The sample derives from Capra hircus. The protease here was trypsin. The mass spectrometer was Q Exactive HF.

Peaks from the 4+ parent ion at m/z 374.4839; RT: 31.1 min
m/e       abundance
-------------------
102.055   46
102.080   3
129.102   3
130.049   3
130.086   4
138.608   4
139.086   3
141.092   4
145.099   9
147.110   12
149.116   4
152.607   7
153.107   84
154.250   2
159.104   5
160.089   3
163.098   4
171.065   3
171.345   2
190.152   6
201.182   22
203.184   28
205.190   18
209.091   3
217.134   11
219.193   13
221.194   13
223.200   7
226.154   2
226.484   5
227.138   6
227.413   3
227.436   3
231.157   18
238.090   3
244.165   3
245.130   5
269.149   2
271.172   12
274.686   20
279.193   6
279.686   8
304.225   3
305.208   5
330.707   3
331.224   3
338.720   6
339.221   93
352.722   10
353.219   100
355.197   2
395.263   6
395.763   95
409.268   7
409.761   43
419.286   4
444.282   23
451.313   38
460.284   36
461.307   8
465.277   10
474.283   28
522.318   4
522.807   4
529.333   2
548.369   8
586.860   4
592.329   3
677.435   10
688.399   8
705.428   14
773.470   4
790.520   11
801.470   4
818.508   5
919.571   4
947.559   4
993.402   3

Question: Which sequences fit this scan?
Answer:
1. [iTRAQ8plex]-RPFLEPK[iTRAQ8plex] (secure)

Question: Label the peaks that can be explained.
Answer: 102.06 [imm(E)], 231.16 [b1^2+], 271.17 [b2-17^2+], 274.69 [y2^2+], 279.69 [b2^2+], 305.21 [intact tag], 353.22 [b3^2+], 409.76 [b4^2+], 451.31 [y1], 460.28 [y5-18^2+], 461.31 [b1], 465.28 [b5-18^2+], 474.28 [b5^2+], 522.81 [b6^2+], 548.37 [y2], 677.44 [a3], 688.40 [b3-17], 705.43 [b3], 773.47 [y4-17], 790.52 [a4], 818.51 [b4], 947.56 [b5]

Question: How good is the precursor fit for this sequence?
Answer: The calculated m/z comes out at 374.4868, for an error of -7.7 ppm.